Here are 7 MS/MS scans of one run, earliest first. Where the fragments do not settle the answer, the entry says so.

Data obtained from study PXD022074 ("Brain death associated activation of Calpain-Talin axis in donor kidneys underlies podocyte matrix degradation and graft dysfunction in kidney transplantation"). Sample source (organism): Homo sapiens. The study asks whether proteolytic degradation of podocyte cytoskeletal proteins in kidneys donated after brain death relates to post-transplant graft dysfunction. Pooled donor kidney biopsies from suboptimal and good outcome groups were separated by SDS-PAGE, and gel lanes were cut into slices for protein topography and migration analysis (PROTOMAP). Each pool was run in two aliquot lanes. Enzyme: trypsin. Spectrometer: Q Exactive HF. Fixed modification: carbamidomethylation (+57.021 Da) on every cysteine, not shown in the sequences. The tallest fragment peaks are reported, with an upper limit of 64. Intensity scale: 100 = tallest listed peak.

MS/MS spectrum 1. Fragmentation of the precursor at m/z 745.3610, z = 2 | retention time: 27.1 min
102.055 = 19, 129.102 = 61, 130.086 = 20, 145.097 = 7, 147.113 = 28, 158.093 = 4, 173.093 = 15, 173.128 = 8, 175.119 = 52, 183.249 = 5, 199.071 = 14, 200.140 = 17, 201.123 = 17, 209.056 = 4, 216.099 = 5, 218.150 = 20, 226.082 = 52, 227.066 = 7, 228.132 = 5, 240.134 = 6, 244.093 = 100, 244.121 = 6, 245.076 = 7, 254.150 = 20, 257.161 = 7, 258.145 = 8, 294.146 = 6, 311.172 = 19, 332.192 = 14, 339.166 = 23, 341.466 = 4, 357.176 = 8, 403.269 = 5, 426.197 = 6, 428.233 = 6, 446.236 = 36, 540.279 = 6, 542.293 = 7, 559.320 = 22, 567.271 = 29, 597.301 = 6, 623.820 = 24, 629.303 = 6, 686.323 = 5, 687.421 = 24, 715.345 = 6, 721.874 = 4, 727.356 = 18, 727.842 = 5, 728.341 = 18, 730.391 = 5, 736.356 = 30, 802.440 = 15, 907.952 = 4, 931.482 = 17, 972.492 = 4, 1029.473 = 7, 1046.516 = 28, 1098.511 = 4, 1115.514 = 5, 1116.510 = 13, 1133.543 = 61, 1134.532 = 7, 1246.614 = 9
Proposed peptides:
1) ENLSDEDKLNNAK: 0.99
Theoretical neutral mass: 1488.7056 Da
Precursor mass error: +1.2 ppm
Intensity explained: 70%
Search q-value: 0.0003
From protein: Plastin-1 (PLS1, Q14651)
Position in protein: 573-585
Observed mass: 1488.707 Da
Peak labels: 147.113 y1, 218.150 y2, 332.192 y3, 446.236 y4, 559.320 y5, 687.421 y6, 802.440 y7, 931.482 y8, 1046.516 y9, 1133.543 y10, 567.271 y10++, 1246.614 y11, 623.820 y11++, 244.093 b2, 357.176 b3, 129.102 y1-H2O, 130.086 y1-NH3, 200.140 y2-H2O, 201.123 y2-NH3, 542.293 y5-NH3, 1029.473 y9-NH3, 1116.510 y10-NH3, 226.082 b2-H2O, 227.066 b2-NH3, 339.166 b3-H2O, 426.197 b4-H2O, 102.055 a1, 216.099 a2, 736.356 precursor-H2O++, 245.076 internal DE

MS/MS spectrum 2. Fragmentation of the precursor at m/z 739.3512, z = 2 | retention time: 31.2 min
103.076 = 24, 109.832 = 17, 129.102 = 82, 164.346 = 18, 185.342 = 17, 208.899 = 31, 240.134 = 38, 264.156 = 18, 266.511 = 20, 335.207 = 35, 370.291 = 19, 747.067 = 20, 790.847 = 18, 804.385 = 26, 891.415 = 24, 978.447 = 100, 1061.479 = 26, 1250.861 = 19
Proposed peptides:
1) [-17.0265]-QKLM[+15.9949]SSGNEESLR: 0.90
Theoretical neutral mass: 1476.6879 Da
Precursor mass error: -0.0 ppm
Intensity explained: 45%
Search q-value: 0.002
From protein: Carnitine O-palmitoyltransferase 2, mitochondrial (CPT2, P23786)
Position in protein: 304-316
Observed mass: 1476.688 Da
Peak labels: 804.385 y7, 891.415 y8, 978.447 y9, 240.134 b2, 1061.479 y10-CH4SO, 335.207 b3-H2O

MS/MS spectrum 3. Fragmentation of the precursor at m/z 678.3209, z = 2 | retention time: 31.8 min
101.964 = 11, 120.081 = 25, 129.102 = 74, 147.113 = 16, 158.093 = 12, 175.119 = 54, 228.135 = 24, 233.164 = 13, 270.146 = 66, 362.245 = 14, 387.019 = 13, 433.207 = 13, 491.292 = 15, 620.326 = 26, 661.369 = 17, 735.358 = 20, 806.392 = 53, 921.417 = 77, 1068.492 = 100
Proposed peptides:
1) SSIFDADEEKSK: 0.99
Theoretical neutral mass: 1354.6252 Da
Precursor mass error: +1.5 ppm
Intensity explained: 75%
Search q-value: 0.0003
From protein: ADP-ribosylation factor-binding protein GGA2 (GGA2, Q9UJY4)
Position in protein: 182-193
Observed mass: 1354.627 Da
Peak labels: 147.113 y1, 362.245 y3, 491.292 y4, 620.326 y5, 735.358 y6, 806.392 y7, 921.417 y8, 1068.492 y9, 129.102 y1-H2O, 270.146 b3-H2O, 120.081 immonium F

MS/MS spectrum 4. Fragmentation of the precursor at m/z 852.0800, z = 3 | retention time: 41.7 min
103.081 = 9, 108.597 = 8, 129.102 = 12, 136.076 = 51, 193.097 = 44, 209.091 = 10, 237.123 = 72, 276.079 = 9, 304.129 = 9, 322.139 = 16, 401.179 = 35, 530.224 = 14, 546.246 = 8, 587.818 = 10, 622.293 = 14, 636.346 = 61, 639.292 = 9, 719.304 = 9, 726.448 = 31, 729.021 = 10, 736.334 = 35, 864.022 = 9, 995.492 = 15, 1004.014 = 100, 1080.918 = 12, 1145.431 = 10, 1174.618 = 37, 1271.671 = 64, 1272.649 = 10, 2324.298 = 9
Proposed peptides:
1) EPGYTPPGAGNQNPPGMYPVTGPKK: 0.60
Observed mass: 2553.218 Da
Peak labels: 726.448 y7, 1174.618 y11, 587.818 y11++, 1271.671 y12, 636.346 y12++, 1004.014 y20++, 129.102 y1-H2O, 995.492 y20-NH3++, 209.091 b2-H2O, 530.224 b5-H2O, 304.129 internal GYT-H2O, 322.139 internal GYT, 136.076 immonium Y

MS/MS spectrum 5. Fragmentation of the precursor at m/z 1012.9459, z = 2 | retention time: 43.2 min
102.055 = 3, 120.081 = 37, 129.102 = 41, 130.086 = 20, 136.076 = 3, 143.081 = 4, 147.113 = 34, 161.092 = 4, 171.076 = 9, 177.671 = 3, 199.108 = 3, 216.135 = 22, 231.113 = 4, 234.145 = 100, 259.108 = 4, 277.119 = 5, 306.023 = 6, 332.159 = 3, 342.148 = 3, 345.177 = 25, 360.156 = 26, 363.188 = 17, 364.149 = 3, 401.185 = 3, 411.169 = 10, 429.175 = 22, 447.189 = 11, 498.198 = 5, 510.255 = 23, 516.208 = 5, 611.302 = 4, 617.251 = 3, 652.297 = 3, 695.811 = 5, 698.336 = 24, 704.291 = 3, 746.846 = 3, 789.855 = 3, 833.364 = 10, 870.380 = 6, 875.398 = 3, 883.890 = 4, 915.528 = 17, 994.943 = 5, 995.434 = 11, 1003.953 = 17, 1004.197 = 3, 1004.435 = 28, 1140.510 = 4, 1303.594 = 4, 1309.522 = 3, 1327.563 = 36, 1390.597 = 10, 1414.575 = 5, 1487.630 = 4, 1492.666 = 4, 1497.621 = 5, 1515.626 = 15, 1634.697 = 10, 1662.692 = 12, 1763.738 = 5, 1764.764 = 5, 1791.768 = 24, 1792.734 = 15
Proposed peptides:
1) [-17.0265]-QFTSSTSYNRGDSTFESK: 0.99
Theoretical neutral mass: 2023.8759 Da
Precursor mass error: +0.7 ppm
Intensity explained: 86%
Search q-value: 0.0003
From protein: Fibrinogen alpha chain (FGA, P02671)
Position in protein: 582-599
Observed mass: 2023.877 Da
Peak labels: 147.113 y1, 234.145 y2, 363.188 y3, 510.255 y4, 611.302 y5, 698.336 y6, 870.380 y8, 1140.510 y10, 1303.594 y11, 652.297 y11++, 1390.597 y12, 695.811 y12++, 789.855 y14++, 833.364 y15++, 883.890 y16++, 259.108 b2, 360.156 b3, 447.189 b4, 1327.563 b12, 1414.575 b13, 1515.626 b14, 1662.692 b15, 1791.768 b16, 129.102 y1-H2O, 130.086 y1-NH3, 216.135 y2-H2O, 345.177 y3-H2O, 875.398 y16-NH3++, 342.148 b3-H2O, 429.175 b4-H2O, 516.208 b5-H2O, 617.251 b6-H2O, 704.291 b7-H2O, 1309.522 b12-H2O, 1497.621 b14-H2O, 231.113 a2, 332.159 a3, 1487.630 a14, 1634.697 a15, 1763.738 a16, 1003.953 precursor-H2O++, 1004.435 precursor-NH3++, 277.119 internal FE, 364.149 internal FES, 102.055 immonium E, 120.081 immonium F, 136.076 immonium Y

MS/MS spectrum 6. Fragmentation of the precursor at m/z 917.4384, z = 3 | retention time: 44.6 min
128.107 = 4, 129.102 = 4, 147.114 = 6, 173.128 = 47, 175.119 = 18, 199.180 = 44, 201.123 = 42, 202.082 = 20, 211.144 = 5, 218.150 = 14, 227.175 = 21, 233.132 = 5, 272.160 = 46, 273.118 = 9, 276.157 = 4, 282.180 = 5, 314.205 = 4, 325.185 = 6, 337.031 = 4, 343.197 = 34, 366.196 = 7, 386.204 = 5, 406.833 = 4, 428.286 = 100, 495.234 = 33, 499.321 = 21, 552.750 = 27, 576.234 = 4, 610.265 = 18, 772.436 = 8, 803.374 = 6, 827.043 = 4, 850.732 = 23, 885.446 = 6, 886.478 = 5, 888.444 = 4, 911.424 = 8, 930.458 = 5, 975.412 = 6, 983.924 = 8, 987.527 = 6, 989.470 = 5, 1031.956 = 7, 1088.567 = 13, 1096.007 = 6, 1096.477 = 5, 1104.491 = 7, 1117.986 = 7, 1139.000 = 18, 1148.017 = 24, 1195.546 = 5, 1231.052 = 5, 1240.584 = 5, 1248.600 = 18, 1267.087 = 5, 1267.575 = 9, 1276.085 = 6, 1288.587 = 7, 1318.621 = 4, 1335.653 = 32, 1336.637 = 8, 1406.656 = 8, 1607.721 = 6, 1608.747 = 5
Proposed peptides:
1) SLAALSQIAYQRNDDDEEEAARER: 0.90
Theoretical neutral mass: 2749.2903 Da
Precursor mass error: +1.1 ppm
Intensity explained: 47%
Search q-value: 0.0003
From protein: Isoform 3 of Caldesmon (CALD1, Q05682-3)
Position in protein: 12-35
Observed mass: 2749.293 Da
Peak labels: 175.119 y1, 366.196 y6++, 989.470 y8, 495.234 y8++, 1104.491 y9, 552.750 y9++, 610.265 y10++, 983.924 y16++, 1148.017 y19++, 850.732 y22+++, 201.123 b2, 272.160 b3, 343.197 b4, 1288.587 b23++, 975.412 y16-NH3++, 1031.956 y17-NH3++, 1139.000 y19-H2O++, 1195.546 y20-H2O++, 1231.052 y21-H2O++, 1267.087 y22-NH3++, 325.185 b4-H2O, 173.128 a2, 911.424 precursor-H2O+++
Likely interfering peptide: IISNASCTTNCLAPLAK, 2+, precursor 917.46. Ions: 147.114 y1, 218.150 y2, 227.175 b2, 314.205 b3, 428.286 y4, 499.321 y5, 772.436 y7, 886.478 y8, 987.527 y9, 1248.600 y11

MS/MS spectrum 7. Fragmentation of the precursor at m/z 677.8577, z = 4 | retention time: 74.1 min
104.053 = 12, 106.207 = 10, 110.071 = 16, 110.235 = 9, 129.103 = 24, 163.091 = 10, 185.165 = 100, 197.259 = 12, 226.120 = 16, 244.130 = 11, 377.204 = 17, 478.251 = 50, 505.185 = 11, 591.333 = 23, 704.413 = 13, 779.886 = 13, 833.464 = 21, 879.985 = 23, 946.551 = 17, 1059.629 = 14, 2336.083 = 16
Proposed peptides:
1) VIGM[+15.9949]HYFSPVDKMQLLEIITTEK: 0.55
2) VIGMHYFSPVDKM[+15.9949]QLLEIITTEK: 0.30
The peaks do not settle the modification site.
From protein: Trifunctional enzyme subunit alpha, mitochondrial (HADHA, P40939)
Position in protein: 494-516
Observed mass: 2707.402 Da
Peak labels for the leading candidate: 377.204 y3, 478.251 y4, 591.333 y5, 704.413 y6, 833.464 y7, 946.551 y8, 1059.629 y9, 129.103 y1-H2O, 185.165 a2, 244.130 internal DK, 505.185 internal GM[+15.9949]HY, 104.053 immonium M, 110.071 immonium H